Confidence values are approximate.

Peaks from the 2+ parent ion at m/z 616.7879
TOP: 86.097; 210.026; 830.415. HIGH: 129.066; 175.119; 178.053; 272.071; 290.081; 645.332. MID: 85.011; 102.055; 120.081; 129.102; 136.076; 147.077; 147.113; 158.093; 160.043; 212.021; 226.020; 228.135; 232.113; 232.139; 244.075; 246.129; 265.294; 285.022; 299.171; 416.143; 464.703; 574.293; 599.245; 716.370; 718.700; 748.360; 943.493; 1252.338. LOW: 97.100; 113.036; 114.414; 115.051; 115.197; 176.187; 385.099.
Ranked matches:
1. NMQDVVEDFK[+8.0142] (confidence 35%)
2. anything else (confidence 65%)
Explained peaks:
imm(E) 102.055
imm(F) 120.081
y5 645.332

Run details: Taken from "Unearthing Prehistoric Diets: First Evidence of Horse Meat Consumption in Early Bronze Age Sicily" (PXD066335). Sample from Homo sapiens. Recorded for this sample: material: pottery residue (ceramic sherd powder); setting: archaeological site, Early Bronze Age ritual enclosure; time: Early Bronze Age (third millennium BCE); extract: sequential acidic and alkaline SDS extraction, pooled. Digestion was done with trypsin. The measurements were made on Q Exactive Plus. The software merged each recognised isotope cluster into one peak at charge 1.